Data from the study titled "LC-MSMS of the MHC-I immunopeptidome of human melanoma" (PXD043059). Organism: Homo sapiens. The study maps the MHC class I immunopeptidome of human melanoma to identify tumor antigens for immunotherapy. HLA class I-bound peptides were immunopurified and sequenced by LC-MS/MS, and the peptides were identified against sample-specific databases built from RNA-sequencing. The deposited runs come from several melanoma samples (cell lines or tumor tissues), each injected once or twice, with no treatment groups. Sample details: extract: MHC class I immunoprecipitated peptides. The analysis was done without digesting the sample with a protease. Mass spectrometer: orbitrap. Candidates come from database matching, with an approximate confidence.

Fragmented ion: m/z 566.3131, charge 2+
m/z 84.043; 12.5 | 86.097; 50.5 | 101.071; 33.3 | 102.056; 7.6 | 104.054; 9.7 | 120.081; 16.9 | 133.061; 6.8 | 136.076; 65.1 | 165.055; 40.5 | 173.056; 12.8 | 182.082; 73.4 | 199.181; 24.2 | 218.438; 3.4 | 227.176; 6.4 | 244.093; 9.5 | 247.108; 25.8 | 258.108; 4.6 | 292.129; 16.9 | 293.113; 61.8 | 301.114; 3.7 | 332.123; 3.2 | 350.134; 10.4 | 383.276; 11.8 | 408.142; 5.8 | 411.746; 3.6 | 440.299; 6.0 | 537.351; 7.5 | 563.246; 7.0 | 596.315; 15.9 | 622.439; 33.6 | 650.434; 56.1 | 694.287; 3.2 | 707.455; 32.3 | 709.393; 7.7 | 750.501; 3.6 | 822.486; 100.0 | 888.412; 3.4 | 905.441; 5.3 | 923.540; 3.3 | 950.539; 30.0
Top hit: LLRGPLGDQY
How sure: firm, 99%
Modifications: none
Mass error: +2.9 ppm
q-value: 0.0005
Species: Homo sapiens
Measured neutral mass: 1130.612 Da
Order not shown by the fragments: none
Assignments: 182.082 [y1], 905.441 [y8], 227.176 [b2], 383.276 [b3], 440.299 [b4], 537.351 [b5], 650.434 [b6], 707.455 [b7], 822.486 [b8], 411.746 [b8^2], 950.539 [b9], 292.129 [y2-18], 293.113 [y2-17], 408.142 [y3-17], 888.412 [y8-17], 199.181 [a2], 622.439 [a6], 173.056 [internal GD], 244.093 [internal DQ], 301.114 [internal GDQ], 86.097 [immonium L/I], 101.071 [immonium Q], 136.076 [immonium Y]